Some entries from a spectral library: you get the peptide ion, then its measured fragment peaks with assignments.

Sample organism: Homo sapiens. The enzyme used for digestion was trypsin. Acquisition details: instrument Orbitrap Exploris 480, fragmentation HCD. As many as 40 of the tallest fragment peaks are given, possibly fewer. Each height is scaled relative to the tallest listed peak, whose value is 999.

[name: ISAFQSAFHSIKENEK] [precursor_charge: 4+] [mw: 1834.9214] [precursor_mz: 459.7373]
mass/charge	RelativeIntensity	assignment
120.081	999	imm F
129.102	161	y1-H2O
130.086	54	y1-NH3
131.081	326	int SA-CO
147.113	95	y1
159.077	140	int SA
165.102	105
173.129	130	a2
175.087	65
175.119	62
183.113	60	b2-H2O
191.118	187	int AF-CO
201.124	78	b2
219.112	51	int AF
228.470	75
254.149	68
276.130	72
285.135	49	int FH
390.199	53	y3
467.565	46
483.756	41	y8-H2O²⁺
492.759	130	y8²⁺
510.585	54
519.242	71	y4
566.290	68	y9²⁺
588.347	60
601.814	52	y10²⁺
636.319	51	y11-H2O²⁺
636.814	52	y11-NH3²⁺
645.328	341	y11²⁺
647.332	93	y5
691.836	99
700.352	102	y12-H2O²⁺
700.845	330	y12-NH3²⁺
709.356	103	y12²⁺
760.417	63	y6
765.375	43
782.893	96	y13²⁺
847.450	202	y7
984.513	99	y8
//
How sure: confident

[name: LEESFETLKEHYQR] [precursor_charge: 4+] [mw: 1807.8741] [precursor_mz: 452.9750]
mass/charge	RelativeIntensity	assignment
120.081	999	imm F
129.102	587
136.076	335	imm Y
147.113	109
167.082	133
175.119	289	y1
185.092	88
187.144	133
195.075	68
200.140	132
207.113	243	int SF-CO
213.087	101	int ET-H2O
215.139	398	a2
228.481	81
231.097	150	int ET
235.108	86	int SF
241.083	75
243.134	233	b2
244.166	97
302.155	70	y4²⁺
303.180	66	y2
430.722	212	y6²⁺
466.241	178	y3
487.265	147	y7²⁺
499.282	65
518.287	114
537.789	322	y8²⁺
557.318	106
584.303	68
588.351	89
593.304	230	y9-H2O²⁺
602.307	284	y9²⁺
603.301	316	y4
675.842	147	y10²⁺
677.414	95
719.360	175	y11²⁺
732.342	346	y5
808.413	73
860.437	209	y6
973.521	75	y7
//
How sure: confident

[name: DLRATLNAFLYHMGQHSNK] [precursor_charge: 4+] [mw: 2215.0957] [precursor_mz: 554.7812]
mass/charge	RelativeIntensity	assignment
120.081	999	imm F
129.102	234	y1-H2O
130.086	73	y1-NH3
136.076	252	imm Y
147.113	83	y1
175.119	171
197.128	87	int TL-H2O
199.181	170
201.123	99	a2
215.139	236	int TL
219.148	77
227.103	65
228.447	104
228.478	582
233.165	98
243.134	110
261.158	90	y2
288.204	114
301.131	69	int YH
331.187	174
469.717	162	y8²⁺
551.245	189	y9²⁺
557.303	272	b5
607.791	96	y10²⁺
615.361	93
642.394	70
661.365	158
670.373	123
689.409	89
718.387	315
784.434	129	b7
801.372	144	y7
820.449	64
827.468	83
842.468	69
855.460	99	b8
861.488	73
865.469	202
866.459	161
938.434	92	y8
//
How sure: confident